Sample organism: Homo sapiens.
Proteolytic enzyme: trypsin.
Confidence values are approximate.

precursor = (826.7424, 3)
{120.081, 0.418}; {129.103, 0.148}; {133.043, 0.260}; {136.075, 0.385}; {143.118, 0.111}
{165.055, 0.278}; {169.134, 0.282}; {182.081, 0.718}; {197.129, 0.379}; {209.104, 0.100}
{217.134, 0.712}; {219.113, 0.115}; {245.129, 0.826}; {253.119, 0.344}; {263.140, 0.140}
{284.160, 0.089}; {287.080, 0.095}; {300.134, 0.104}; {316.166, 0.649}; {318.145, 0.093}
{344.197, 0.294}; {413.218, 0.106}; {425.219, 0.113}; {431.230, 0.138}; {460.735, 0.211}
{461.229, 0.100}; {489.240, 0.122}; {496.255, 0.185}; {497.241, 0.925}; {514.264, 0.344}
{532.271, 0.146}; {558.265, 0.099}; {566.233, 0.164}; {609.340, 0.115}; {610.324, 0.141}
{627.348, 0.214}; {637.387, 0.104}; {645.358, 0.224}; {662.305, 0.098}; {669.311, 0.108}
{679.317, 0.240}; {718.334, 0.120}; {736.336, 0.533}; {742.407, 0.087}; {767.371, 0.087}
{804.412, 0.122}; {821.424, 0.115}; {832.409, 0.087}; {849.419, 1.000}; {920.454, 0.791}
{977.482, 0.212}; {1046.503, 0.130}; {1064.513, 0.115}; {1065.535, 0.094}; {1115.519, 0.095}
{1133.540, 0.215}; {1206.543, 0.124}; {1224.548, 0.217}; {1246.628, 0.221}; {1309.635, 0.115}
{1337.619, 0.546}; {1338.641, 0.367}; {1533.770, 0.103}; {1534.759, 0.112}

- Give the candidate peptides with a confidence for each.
  1. AHNQDLGLAGSC[Carbamidomethyl]LPVFSTLPFAY: 99%

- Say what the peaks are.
  imm. F = 120.081; imm. C(cam) = 133.043; imm. Y = 136.075; internal PV-CO = 169.134; y1 = 182.081; internal PV = 197.129; b2 = 209.104; internal PF-CO = 217.134; internal FA = 219.113; internal PF = 245.129; y2 = 253.119; internal PFA = 316.166; internal PVF = 344.197; b8++ = 425.219; internal PVFS = 431.230; b9++ = 460.735; b10++ = 489.240; y4 = 497.241; b5 = 566.233; y5 = 610.324; internal PVFSTL = 645.358; b13++ = 669.311; b6 = 679.317; b7-H2O = 718.334; b7 = 736.336; b15++ = 767.371; a8 = 821.424; b8-NH3 = 832.409; b8 = 849.419; b9 = 920.454; b10 = 977.482; b11-H2O = 1046.503; b11 = 1064.513; b12-H2O = 1206.543; b12 = 1224.548; a13 = 1309.635; b13 = 1337.619; b15 = 1533.770

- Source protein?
  Collagen alpha-4(IV) chain (COL4A4, P53420), residues 1502 to 1524.

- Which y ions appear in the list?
  y1, y2, y4 and y5.

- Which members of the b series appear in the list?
  b2, b5, b6, b7, b8, b9, b10, b11, b12, b13 and b15.

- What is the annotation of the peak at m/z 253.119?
  The annotation at m/z 253.119 is y2, which stands for the last 2 residues (AY), charge 1+.